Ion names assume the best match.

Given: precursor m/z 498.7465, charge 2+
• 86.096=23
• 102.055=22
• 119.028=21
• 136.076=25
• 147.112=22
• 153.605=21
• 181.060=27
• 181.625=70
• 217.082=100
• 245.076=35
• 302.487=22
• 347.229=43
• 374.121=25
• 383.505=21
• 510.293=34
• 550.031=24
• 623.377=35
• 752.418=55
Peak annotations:
y1: 147.11
y3: 347.23
y4: 510.29
y5: 623.38
y6: 752.42
b2: 245.08
b3: 374.12
a2: 217.08
immonium L/I: 86.10
immonium E: 102.06
immonium Y: 136.08
Assignment: DEEIYSIK
ID confidence: almost certain, 99%
Modified residues: none | Chemical formula: C44H69N9O17 | Theoretical neutral mass: 995.4811 Da | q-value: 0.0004 | Observed mass: 995.478 Da

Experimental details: The material is from Arabidopsis thaliana. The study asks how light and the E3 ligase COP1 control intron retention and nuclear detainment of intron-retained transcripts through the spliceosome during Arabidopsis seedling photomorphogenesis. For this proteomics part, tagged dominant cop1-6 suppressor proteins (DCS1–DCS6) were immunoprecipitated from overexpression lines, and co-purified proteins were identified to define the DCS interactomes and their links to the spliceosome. Recorded for this sample: genotype: DCS2 overexpression (YFP tag); treatment: immunoprecipitation bait DCS2 (YFP tag). Digestion protease: trypsin. Which instrument and fragmentation? Orbitrap Fusion and HCD.